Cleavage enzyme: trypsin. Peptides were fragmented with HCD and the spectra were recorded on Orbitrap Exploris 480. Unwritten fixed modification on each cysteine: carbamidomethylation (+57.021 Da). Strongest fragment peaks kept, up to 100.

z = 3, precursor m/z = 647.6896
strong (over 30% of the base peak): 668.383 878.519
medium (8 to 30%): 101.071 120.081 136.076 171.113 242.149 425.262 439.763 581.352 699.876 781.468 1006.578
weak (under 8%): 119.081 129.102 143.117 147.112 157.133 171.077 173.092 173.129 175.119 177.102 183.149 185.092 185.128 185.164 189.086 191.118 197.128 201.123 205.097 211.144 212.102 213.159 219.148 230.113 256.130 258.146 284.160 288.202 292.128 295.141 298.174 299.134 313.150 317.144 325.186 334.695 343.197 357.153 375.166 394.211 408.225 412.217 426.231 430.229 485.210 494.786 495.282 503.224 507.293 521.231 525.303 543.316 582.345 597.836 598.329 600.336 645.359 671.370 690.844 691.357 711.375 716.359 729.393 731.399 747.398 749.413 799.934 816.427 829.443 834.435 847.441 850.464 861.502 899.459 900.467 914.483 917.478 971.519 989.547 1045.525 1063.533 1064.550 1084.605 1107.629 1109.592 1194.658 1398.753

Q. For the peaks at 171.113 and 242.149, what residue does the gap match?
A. The gap equals 71.036 and corresponds to alanine (A), which has a residue mass of 71.037.

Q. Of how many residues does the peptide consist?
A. 19 residues.

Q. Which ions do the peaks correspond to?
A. 175.119 (y1 +R), 288.202 (y2 +L), 425.262 (y3 +H), 581.352 (y5 +GV), 668.383 (y6 +S), 334.695 (y6^2+), 781.468 (y7 +L), 878.519 (y8 +P), 439.763 (y8^2+), 1006.578 (y9 +Q), 1107.629 (y10 +T), 1194.658 (y11 +S), 597.836 (y11^2+), 671.370 (y12^2+ +F), 1398.753 (y13 +G), 699.876 (y13^2+), 749.413 (y14^2+ +V), 799.934 (y15^2+ +T), 850.464 (y16^2+ +T), 914.483 (y18^2+ +GA), 171.113 (b2 +LG), 242.149 (b3 +A), 343.197 (b4 +T), 543.316 (b6 +TV), 600.336 (b7 +G), 747.398 (b8 +F), 834.435 (b9 +S), 1063.533 (b11 +TQ), 861.502 (y8-NH3), 989.547 (y9-NH3), 494.786 (y9-H2O^2+), 495.282 (y9-NH3^2+), 691.357 (y13-NH3^2+), 325.186 (b4-H2O), 426.231 (b5-H2O), 525.303 (b6-H2O), 729.393 (b8-H2O), 816.427 (b9-H2O), 917.478 (b10-H2O), 1045.525 (b11-H2O), 143.117 (a2), 171.077 (internal ST-H2O), 173.092 (internal AT), 173.129 (internal TV-CO), 177.102 (internal GF-CO), 183.149 (internal PL-CO), 189.086 (internal ST), 201.123 (internal TV), 205.097 (internal GF), 211.144 (internal PL), 212.102 (internal TQ-H2O), 230.113 (internal TQ), 258.146 (internal TVG), 292.128 (internal GFS), 298.174 (internal PLS), 299.134 (internal STQ-H2O), 317.144 (internal STQ), 101.071 (immonium Q), 120.081 (immonium F)

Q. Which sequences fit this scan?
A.
1) LGATTVGFSTQPLSGVHLR	0.99

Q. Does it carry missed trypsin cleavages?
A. No site was missed.

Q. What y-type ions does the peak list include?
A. y1, y2, y3, y5, y6, y7, y8, y9, y10, y11, y12, y13, y14, y15, y16 and y18.

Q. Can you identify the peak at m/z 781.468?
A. m/z 781.468 is due to y7, that is, the last 7 residues (LSGVHLR), charge 1+.